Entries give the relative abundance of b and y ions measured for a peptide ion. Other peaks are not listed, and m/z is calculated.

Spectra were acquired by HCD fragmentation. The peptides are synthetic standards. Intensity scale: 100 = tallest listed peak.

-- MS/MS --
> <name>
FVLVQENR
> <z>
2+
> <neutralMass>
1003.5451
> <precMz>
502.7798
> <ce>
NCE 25
mz & rel. int. & ion \\
175.119 & 1 & y1 \\
247.144 & 49 & b2 \\
273.635 & 2 & y4²⁺ \\
289.162 & 4 & y2 \\
323.169 & 1 & y5²⁺ \\
360.228 & 18 & b3 \\
379.711 & 13 & y6²⁺ \\
418.204 & 8 & y3 \\
429.246 & 2 & y7²⁺ \\
459.297 & 3 & b4 \\
546.263 & 41 & y4 \\
587.355 & 1 & b5 \\
645.331 & 42 & y5 \\
716.398 & 1 & b6 \\
758.416 & 100 & y6 \\
857.484 & 5 & y7 \\

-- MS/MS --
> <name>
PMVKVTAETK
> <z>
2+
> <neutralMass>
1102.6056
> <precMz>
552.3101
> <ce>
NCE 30
mz & rel. int. & ion \\
147.113 & 69 & y1 \\
229.101 & 88 & b2 \\
248.160 & 27 & y2 \\
328.169 & 16 & b3 \\
388.729 & 15 & y7²⁺ \\
438.263 & 71 & y8²⁺ \\
648.356 & 71 & y6 \\
776.451 & 100 & y7 \\
875.520 & 45 & y8 \\

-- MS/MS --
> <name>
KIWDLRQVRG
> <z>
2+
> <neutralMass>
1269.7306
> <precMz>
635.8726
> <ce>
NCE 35
mz & rel. int. & ion \\
232.140 & 4 & y2 \\
242.186 & 11 & b2 \\
308.188 & 1 & y5²⁺ \\
331.209 & 4 & y3 \\
364.730 & 100 & y6²⁺ \\
422.243 & 6 & y7²⁺ \\
428.266 & 4 & b3 \\
459.267 & 12 & y4 \\
470.772 & 1 & b7²⁺ \\
515.283 & 18 & y8²⁺ \\
520.306 & 2 & b8²⁺ \\
543.293 & 15 & b4 \\
571.825 & 12 & y9²⁺ \\
598.357 & 20 & b9²⁺ \\
615.369 & 5 & y5 \\
656.377 & 1 & b5 \\
728.453 & 19 & y6 \\
812.478 & 3 & b6 \\
843.480 & 3 & y7 \\
940.536 & 1 & b7 \\
1029.559 & 4 & y8 \\
1039.605 & 1 & b8 \\

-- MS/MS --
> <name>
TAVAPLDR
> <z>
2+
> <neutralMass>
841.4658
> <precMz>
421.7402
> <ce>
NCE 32
mz & rel. int. & ion \\
173.092 & 89 & b2 \\
175.119 & 39 & y1 \\
250.645 & 43 & y4²⁺ \\
272.160 & 25 & b3 \\
286.164 & 3 & y5²⁺ \\
290.146 & 5 & y2 \\
335.698 & 1 & y6²⁺ \\
343.198 & 4 & b4 \\
403.230 & 8 & y3 \\
440.250 & 4 & b5 \\
500.283 & 100 & y4 \\
571.320 & 94 & y5 \\
670.388 & 89 & y6 \\
741.425 & 8 & y7 \\

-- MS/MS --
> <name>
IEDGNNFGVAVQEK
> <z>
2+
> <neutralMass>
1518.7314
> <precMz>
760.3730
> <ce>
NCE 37
mz & rel. int. & ion \\
147.113 & 20 & y1 \\
243.134 & 40 & b2 \\
276.155 & 34 & y2 \\
358.161 & 10 & b3 \\
404.214 & 52 & y3 \\
415.182 & 4 & b4 \\
503.282 & 58 & y4 \\
529.225 & 5 & b5 \\
574.320 & 100 & y5 \\
673.388 & 19 & y6 \\
730.409 & 76 & y7 \\
790.337 & 1 & b7 \\
877.478 & 26 & y8 \\
991.521 & 12 & y9 \\
1105.564 & 3 & y10 \\
1162.585 & 7 & y11 \\
1277.612 & 8 & y12 \\
1406.655 & 3 & y13 \\